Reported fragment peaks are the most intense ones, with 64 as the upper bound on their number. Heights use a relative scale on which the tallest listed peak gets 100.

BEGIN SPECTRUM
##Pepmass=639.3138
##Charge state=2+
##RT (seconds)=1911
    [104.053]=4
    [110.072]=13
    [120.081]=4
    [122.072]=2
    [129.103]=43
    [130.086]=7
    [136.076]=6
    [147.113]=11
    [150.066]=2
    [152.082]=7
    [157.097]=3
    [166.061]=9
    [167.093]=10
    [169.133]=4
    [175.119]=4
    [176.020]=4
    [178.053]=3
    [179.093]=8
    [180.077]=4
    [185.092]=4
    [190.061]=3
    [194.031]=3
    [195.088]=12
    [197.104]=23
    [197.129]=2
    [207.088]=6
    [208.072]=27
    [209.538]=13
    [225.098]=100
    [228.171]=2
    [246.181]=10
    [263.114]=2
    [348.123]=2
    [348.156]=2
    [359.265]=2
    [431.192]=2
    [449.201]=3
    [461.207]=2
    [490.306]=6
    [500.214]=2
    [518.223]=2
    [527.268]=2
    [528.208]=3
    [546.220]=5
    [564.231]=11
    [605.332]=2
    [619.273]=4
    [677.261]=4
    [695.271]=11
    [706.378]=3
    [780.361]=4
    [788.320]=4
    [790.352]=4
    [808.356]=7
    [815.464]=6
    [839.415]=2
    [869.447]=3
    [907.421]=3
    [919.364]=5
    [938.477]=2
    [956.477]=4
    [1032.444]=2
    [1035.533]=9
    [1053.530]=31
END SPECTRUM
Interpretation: SHPSYTDMIVK [confident]
Molecular formula: C56H88N14O18S | Precursor error: +0.7 ppm | Explained intensity: 64% | Backbone bonds with an ion: 9 of 10 | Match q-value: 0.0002 | Neutral mass: 1276.613 Da
Interpreted peaks:
147.11  y1+
246.18  y2+
359.27  y3+
490.31  y4+
605.33  y5+
706.38  y6+
869.45  y7+
956.48  y8+
1053.53  y9+
527.27  y9++
225.10  b2+
788.32  b7+
919.36  b8+
1032.44  b9+
129.10  y1-H2O+
130.09  y1-NH3+
228.17  y2-H2O+
207.09  b2-H2O+
197.10  a2+
157.10  int PS-CO
185.09  int PS
348.12  int TDM
348.16  int PSY
449.20  int PSYT
461.21  int TDMI
564.23  int PSYTD
695.27  int PSYTDM
104.05  Imm-M
110.07  Imm-H
136.08  Imm-Y

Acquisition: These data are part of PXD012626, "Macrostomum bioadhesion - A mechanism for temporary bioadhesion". The sample originates from Macrostomum lignano. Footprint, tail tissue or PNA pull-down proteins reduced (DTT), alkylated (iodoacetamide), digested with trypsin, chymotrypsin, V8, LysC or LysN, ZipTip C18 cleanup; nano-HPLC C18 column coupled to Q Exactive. Sample details: strain: DV1; material: tail tissue; extract: deglycosylated. Cleaved with trypsin. The mass spectrometer used was Q Exactive, with HCD as the fragmentation method.